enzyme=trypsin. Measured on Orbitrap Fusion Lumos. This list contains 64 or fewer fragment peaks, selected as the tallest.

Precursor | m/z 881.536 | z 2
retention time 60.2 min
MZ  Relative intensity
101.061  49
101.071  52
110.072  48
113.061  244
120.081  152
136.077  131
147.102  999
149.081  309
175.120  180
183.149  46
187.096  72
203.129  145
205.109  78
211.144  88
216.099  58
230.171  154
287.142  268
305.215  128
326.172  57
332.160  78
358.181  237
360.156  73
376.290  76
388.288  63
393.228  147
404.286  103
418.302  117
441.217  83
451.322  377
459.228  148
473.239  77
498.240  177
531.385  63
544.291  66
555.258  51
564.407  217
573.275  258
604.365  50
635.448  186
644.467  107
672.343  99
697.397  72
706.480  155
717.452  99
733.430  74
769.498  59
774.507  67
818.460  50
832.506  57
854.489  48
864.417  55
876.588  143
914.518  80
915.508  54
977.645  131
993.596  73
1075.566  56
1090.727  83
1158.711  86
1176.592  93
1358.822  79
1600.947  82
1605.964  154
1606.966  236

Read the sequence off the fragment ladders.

Precursor neutral mass is 1761.057 Da (m/z 881.536, charge state 2+).

Reading from the C-terminal end, the y series starts at water plus a proton (19.018):
y1 451.322: +432.304 = K(+304.21)
y2 564.407: +113.085 = L/I
y3 635.448: +71.041 = A
y4 706.480: +71.032 = A
y6 876.588: +170.108 = maybe A + V, or G + L/I; order not shown
y7 977.645: +101.057 = T
y8 1090.727: +113.082 = L/I
MH+ - last y ion: 671.34 = a gap that this step does not resolve

b ions, from the N-terminus, starting at a proton (1.007):
b ion 287.142: +286.135 = a gap that this step does not resolve
b ion 358.181: +71.039 = A
b ion 459.228: +101.047 = T
b ion 573.275: +114.047 = maybe N, or G + G
b ion 672.343: +99.068 = V

Sequence with mass gaps: [286.135]AT[114.047]VLT[170.108]AALK[TMTpro]. Leu and Ile weigh the same, so both are written L.

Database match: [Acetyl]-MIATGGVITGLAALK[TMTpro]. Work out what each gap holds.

286.135 Da is [Acetyl]-MI, whose residues add up to 286.135.
114.047 Da is GG, whose residues add up to 114.043.
170.108 Da is GL, whose residues add up to 170.106.
Its calculated mass is 1761.039 Da, and the precursor gives 1761.057.

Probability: 0.90
Peak labels:
int TGG	216.099
b2+	287.142
tag ion	305.215
b3+	358.181
b4-H2O+	441.217
y1+	451.322
b4+	459.228
b5-H2O+	498.240
b6-H2O+	555.258
y2+	564.407
b6+	573.275
y3+	635.448
b7+	672.343
y4+	706.480
y6+	876.588
y7+	977.645
y8+	1090.727